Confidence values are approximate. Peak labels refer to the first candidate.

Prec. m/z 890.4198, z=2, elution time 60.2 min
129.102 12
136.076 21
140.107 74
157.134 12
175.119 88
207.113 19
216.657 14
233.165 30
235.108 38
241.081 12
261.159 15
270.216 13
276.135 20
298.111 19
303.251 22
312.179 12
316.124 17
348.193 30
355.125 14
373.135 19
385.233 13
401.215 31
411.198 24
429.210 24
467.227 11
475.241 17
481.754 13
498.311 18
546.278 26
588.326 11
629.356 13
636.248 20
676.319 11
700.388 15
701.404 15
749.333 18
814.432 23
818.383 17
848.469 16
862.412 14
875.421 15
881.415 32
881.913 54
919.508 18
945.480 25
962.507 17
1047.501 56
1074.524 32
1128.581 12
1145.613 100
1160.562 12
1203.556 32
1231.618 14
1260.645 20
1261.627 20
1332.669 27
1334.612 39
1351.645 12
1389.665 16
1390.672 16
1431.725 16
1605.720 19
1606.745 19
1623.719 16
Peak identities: 175.119 y1, 962.507 y8, 481.754 y8(2+), 546.278 y9(2+), 1351.645 y11, 676.319 y11(2+), 818.383 y15(2+), 316.124 b5, 429.210 b6, 1605.720 b16, 385.233 y3-17, 498.311 y4-17, 629.356 y5-17, 700.388 y6-17, 814.432 y7-17, 945.480 y8-17, 1074.524 y9-17, 1203.556 y10-17, 1334.612 y11-17, 298.111 b5-18, 411.198 b6-18, 401.215 a6, 881.415 prec-18(2+), 881.913 prec-17(2+)
Sequences that fit: {"SGGGGLMEEMNAMLARR": 0.90}
Monoisotopic mass: 1778.8226 Da; Bonds covered: 6 of 16; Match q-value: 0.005; Observed mass: 1778.825 Da

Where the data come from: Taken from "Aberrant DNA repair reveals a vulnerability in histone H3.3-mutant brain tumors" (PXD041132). The analysed material came from Homo sapiens. Sample details: strain: U2OS; material: cells (histone gel bands from total extract). The sample was digested using trypsin. Instrument: Q Exactive HF, HCD.